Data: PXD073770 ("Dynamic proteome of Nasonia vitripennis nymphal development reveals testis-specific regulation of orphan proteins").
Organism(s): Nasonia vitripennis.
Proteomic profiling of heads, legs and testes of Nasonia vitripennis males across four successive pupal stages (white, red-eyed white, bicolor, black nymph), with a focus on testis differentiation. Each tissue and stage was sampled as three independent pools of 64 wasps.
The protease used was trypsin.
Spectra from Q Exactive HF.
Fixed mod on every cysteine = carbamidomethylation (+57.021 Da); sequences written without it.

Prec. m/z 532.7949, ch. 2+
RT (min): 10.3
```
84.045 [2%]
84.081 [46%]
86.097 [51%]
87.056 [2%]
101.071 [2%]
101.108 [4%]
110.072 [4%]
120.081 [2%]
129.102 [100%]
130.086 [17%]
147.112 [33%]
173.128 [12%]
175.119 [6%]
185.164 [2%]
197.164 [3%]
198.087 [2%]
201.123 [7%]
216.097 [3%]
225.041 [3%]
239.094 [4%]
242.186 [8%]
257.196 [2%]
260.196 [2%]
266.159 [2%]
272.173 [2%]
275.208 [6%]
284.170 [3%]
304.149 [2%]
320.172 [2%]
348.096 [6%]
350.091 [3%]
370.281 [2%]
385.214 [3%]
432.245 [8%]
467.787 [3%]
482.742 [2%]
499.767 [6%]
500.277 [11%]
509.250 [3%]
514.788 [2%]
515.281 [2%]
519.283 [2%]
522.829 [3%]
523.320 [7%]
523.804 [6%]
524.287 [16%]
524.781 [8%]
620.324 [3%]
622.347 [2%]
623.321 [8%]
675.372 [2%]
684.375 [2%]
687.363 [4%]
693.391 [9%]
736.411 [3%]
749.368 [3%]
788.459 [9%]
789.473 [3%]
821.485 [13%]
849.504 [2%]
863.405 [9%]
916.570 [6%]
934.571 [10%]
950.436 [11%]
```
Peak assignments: {"84.045": "imm. Q-NH3", "84.081": "imm. K-NH3", "86.097": "imm. L/I", "101.071": "a1", "101.108": "imm. K", "110.072": "imm. H", "129.102": "y1-H2O", "130.086": "y1-NH3", "147.112": "y1", "198.087": "b2-H2O", "216.097": "b2", "266.159": "y2-H2O", "284.170": "y2", "385.214": "y3", "524.287": "precursor-NH3²⁺", "623.321": "y5", "736.411": "y6", "849.504": "y7"}
Best match: QSLITHTHK (prob. 99%)
Modified residues: none
Precursor error: -2.1 ppm
Share of listed intensity explained: 57%
Backbone bonds with an ion: 6 of 8
From protein: ADP-ribosylhydrolase ARH3 (100123923, A0A7M7GCV5)
Residues: 165-173
Taxon: Nasonia vitripennis
Precursor neutral mass: 1063.575 Da
Order not shown by the fragments: Q1-S2, T5-H6